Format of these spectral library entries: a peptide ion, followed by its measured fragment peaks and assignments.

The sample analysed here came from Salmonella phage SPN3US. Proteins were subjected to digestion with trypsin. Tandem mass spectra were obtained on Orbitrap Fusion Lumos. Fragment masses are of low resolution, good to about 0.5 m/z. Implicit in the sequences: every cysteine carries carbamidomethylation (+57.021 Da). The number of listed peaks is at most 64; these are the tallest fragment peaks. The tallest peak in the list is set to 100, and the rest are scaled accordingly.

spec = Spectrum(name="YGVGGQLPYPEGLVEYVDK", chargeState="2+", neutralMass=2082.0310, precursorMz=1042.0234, x=np.array([129.18,136.06,147.18,175.10,186.11,214.14,221.07,227.11,233.14,243.08,261.09,262.09,284.13,297.14,300.14,342.22,356.15,359.03,361.23,369.16,388.18,389.19,397.19,399.26,406.15,410.17,445.18,451.21,463.18,474.27,487.11,496.21,512.28,517.19,519.26,524.23,544.23,545.23,559.21,562.21,625.27,630.23,631.21,640.31,647.27,648.30,653.21,654.23,657.24,658.20,659.19,675.27,676.33,752.31,753.38,756.24,761.57,788.35,885.52,922.37,1148.46,1149.43,1408.47,1409.51]), rel=np.array([34,51,24,35,21,20,28,27,25,94,28,49,24,27,23,33,32,29,39,31,31,24,39,23,34,27,24,22,23,20,24,32,23,46,21,43,32,36,21,37,30,49,26,20,35,23,46,28,72,43,21,36,20,31,21,35,20,22,42,29,90,77,39,100]), assignment=["","","y1","","","","b2","","","","","y2","","","","","","b4-H2O","y3","","","","","","a5","","","","","","","","","","","y4","b6-H2O","b6-NH3","","b6","","","","","a7 or y11-H2O²⁺","","y5","","b7-H2O","","","b7","b7 isotope","y6","","","y13²⁺","","","y8","y10","y10 isotope","y12",""])
Conf.: confident

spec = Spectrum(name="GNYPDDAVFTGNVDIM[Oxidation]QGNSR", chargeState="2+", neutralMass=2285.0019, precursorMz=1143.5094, x=np.array([136.12,172.12,175.04,213.07,261.08,262.06,318.27,328.13,329.26,335.16,371.21,376.12,399.11,400.20,416.16,426.13,433.24,434.23,470.31,498.23,499.10,535.20,544.19,555.25,561.27,562.30,569.93,627.25,636.35,639.76,644.09,645.22,652.27,666.29,669.25,672.27,698.13,708.24,709.31,715.35,716.25,717.33,733.19,757.31,803.76,805.88,821.22,872.38,936.41,937.36,944.92,971.56,975.59,1035.43,1058.42,1079.70,1126.47,1134.97,1206.52,1207.63,1244.55,1307.56,1391.53,1455.70]), rel=np.array([79,51,23,21,20,18,20,91,29,26,30,43,100,36,27,19,36,18,55,87,19,19,35,21,39,39,24,31,30,20,25,48,19,20,29,23,23,44,28,29,33,18,28,30,40,24,46,53,40,25,24,43,19,31,20,34,20,23,49,24,25,38,28,23]), assignment=["imm(Y)","b2","y1","","","","","","","b3","","y3","","","y4-NH3","","y4","","","","","","y5-NH3","","y5","","","","","","b6-H2O","b6-NH3","","","","","","y6","","b7-H2O","b7-NH3","b7-NH3 isotope","b7","","","","y7","","y8","y8 isotope","","","","y9","y19²⁺","","","","y11","y11 isotope","","y12","",""])
Conf.: confident

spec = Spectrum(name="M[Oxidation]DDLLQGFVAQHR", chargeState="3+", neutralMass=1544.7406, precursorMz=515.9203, x=np.array([101.18,110.18,120.16,129.15,130.19,136.13,147.20,175.19,185.23,187.19,199.17,201.19,217.23,229.24,234.19,256.28,261.21,263.08,268.20,286.19,288.24,299.23,305.50,312.27,314.16,316.17,332.25,342.28,344.15,354.18,367.44,369.23,378.14,379.32,385.22,387.23,388.16,403.19,404.29,408.32,417.21,427.21,440.28,445.24,463.12,463.97,471.48,488.32,491.22,494.43,495.24,498.29,499.26,511.24,512.29,528.50,604.23,610.32,611.31,664.34,757.36,814.40,815.36,942.42]), rel=np.array([12,18,88,21,16,13,17,35,15,15,17,15,14,13,12,19,11,16,12,20,23,12,28,23,15,11,13,15,12,15,12,13,26,15,16,13,12,25,15,12,18,14,25,15,44,18,15,23,22,17,13,32,18,100,32,16,13,56,27,27,13,45,29,11]), assignment=["","imm(H)","imm(F)","","","","","y1","","","","","","","","y4²⁺","","b2","","","","","","y2","","","","","","","","","b3","","","","","","","","","","y3","","","","","","b4","","","","","y4","y4 isotope","y9²⁺","b5","y5","y5 isotope","","y6","y7","y7 isotope",""])
Conf.: confident

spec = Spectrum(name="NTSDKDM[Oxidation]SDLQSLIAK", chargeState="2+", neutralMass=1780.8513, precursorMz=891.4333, x=np.array([129.14,130.09,147.06,171.06,188.11,198.07,199.10,200.16,216.10,218.16,226.20,258.10,266.18,284.16,314.25,331.22,389.35,390.22,399.20,400.13,418.19,444.26,503.21,531.31,562.26,581.24,616.23,626.38,628.79,643.30,651.93,660.94,669.72,682.78,696.23,717.33,772.44,783.88,824.40,827.35,834.46,839.47,841.82,845.26,845.94,851.02,851.83,854.41,859.42,860.48,861.31,869.38,870.29,873.50,874.41,876.41,882.60,883.44,974.45,1010.28,1057.53,1123.36,1141.38,1172.50]), rel=np.array([75,20,38,29,19,14,11,11,44,71,10,10,11,12,11,48,10,28,18,10,10,17,30,30,12,18,10,17,16,14,14,49,19,16,10,12,18,22,10,24,17,17,10,18,11,24,17,41,73,52,17,100,12,23,12,11,69,11,16,13,12,14,14,14]), assignment=["y1-H2O","","y1","","a2","b2-H2O","","y2-H2O","b2","y2","","","","","","y3","","a4","","","b4","y4","","y5","","","","b11²⁺","","b6-H2O","","","","","","","y7","y14²⁺","","","y15²⁺","","","","","","","","","","","","","","","","parent-H2O²⁺","","y9","b9","","b10","",""])
Conf.: confident